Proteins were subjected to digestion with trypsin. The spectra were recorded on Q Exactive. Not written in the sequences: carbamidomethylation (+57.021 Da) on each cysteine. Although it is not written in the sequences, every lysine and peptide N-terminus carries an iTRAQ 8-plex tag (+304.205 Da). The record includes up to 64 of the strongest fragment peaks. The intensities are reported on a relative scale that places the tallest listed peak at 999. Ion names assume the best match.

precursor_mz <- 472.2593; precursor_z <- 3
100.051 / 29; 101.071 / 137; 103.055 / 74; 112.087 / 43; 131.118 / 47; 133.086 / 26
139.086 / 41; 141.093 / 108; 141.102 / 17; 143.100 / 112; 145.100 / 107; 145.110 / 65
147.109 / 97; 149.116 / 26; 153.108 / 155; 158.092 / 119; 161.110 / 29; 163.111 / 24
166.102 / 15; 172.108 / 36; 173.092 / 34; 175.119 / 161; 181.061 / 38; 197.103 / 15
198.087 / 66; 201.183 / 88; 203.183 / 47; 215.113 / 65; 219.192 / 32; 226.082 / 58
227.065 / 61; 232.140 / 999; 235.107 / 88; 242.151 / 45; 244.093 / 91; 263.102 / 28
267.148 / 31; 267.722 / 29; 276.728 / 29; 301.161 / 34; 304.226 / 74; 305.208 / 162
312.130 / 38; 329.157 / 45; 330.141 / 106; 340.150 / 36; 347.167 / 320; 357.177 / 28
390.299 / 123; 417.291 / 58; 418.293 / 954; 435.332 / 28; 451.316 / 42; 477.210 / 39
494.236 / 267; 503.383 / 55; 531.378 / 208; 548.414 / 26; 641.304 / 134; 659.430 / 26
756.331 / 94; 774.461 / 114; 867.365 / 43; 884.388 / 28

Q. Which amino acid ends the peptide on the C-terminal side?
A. Arginine, i.e. R.

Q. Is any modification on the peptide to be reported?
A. Yes, it is modified: deamidation on N7.

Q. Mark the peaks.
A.
175.12: y1 +R
232.14: y2 +G
347.17: y3 +N[Deamidated]
494.24: y4 +F
641.30: y5 +F
756.33: y6 +D
884.39: y7 +Q
418.29: b1 +L
531.38: b2 +L
774.46: b4 +QD
158.09: y1-NH3
215.11: y2-NH3
329.16: y3-H2O
330.14: y3-NH3
477.21: y4-NH3
867.37: y7-NH3
390.30: a1
503.38: a2
235.11: internal DF-CO
242.15: internal LQ
244.09: internal QD
263.10: internal DF
357.18: internal LQD
101.07: immonium Q
112.09: immonium R-NH3

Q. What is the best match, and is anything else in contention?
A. LLQDFFN[Deamidated]GR (prob. 99%)

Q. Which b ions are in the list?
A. b1, b2 and b4.

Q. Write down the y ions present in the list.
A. y1, y2, y3, y4, y5, y6 and y7.